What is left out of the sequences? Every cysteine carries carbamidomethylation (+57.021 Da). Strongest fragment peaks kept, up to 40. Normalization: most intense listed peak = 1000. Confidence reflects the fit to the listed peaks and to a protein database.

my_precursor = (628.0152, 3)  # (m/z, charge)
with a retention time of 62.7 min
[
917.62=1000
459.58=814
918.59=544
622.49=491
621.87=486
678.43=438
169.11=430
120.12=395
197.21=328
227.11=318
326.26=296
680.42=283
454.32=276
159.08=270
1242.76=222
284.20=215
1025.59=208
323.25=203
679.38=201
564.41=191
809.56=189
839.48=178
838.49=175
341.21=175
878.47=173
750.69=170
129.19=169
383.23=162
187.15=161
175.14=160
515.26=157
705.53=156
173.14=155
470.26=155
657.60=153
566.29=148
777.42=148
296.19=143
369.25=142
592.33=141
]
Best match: DAPVVSAPEVPDIKLFGK (confidence 0.99)
Protein: Small ribosomal subunit protein uS7 domain-containing protein (A0A913XML9) | Position in protein: 10-27 | Protein's organism: Exaiptasia diaphana | Neutral mass: 1881.024 Da | Stretches of unproven order: D1-A2, V5-S6, E9-V10, P11-D12, K14-K18
Annotated peaks:
592.33: y5
705.53: y6
917.62: y8
459.58: y8 2+
1242.76: y11
621.87: y11 2+
657.60: y12 2+
750.69: y14 2+
566.29: y16 3+
187.15: b2
284.20: b3
383.23: b4
369.25: b8 2+
129.19: y1-H2O
564.41: y10-H2O 2+
169.11: b2-H2O
159.08: a2
454.32: a5
120.12: F immonium
918.59: y8 isotope

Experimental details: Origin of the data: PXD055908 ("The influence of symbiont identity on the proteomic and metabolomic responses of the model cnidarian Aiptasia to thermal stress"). The sample is from Exaiptasia diaphana. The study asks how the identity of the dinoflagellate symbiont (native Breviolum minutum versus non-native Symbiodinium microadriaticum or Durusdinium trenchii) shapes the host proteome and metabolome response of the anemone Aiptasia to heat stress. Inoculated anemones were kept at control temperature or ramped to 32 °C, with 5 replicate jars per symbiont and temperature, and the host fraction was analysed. Conditions of this sample: material: host tissue fraction (symbionts removed). Digestion: trypsin. The measurements used Orbitrap Fusion Lumos as the mass spectrometer and HCD for fragmentation. Fragment m/z values are accurate only to about 0.5.